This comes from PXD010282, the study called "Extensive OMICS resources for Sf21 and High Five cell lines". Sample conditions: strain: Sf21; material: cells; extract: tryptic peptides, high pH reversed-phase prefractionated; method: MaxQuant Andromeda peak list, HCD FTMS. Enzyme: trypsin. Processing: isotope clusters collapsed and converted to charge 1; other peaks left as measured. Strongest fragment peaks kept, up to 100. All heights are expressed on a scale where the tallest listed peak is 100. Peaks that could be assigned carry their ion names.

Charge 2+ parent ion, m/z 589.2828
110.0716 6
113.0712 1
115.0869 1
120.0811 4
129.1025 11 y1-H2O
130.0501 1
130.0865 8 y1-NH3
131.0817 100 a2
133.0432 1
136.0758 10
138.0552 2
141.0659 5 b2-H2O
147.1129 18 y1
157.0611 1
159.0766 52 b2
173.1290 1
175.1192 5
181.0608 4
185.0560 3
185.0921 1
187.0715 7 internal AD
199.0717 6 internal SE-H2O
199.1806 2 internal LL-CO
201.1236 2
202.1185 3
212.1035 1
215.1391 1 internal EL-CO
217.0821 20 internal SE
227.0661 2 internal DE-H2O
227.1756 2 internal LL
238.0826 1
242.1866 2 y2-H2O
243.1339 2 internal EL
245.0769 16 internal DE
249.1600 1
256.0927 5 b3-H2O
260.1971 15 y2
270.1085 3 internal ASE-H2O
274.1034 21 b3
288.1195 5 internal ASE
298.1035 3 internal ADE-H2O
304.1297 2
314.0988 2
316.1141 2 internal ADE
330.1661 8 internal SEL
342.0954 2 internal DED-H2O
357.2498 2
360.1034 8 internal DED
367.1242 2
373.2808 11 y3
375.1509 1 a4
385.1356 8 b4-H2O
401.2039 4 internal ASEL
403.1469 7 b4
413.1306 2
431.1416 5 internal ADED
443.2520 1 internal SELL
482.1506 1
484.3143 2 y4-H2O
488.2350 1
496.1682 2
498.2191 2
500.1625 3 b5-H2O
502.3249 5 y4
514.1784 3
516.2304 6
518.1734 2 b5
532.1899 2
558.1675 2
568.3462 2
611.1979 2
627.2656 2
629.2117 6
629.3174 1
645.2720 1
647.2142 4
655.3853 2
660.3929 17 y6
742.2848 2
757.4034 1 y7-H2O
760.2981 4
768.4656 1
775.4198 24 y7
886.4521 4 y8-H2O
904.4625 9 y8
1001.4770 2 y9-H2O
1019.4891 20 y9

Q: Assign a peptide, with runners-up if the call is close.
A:
1. SADEDASELLK [99%]

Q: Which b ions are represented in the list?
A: b2, b3, b4 and b5.

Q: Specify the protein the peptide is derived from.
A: SFRICE_007953 (SFRICE_007953, A0A2H1VS36, Spodoptera frugiperda), residues 619 to 629; it is shared, with other genes numbering 2.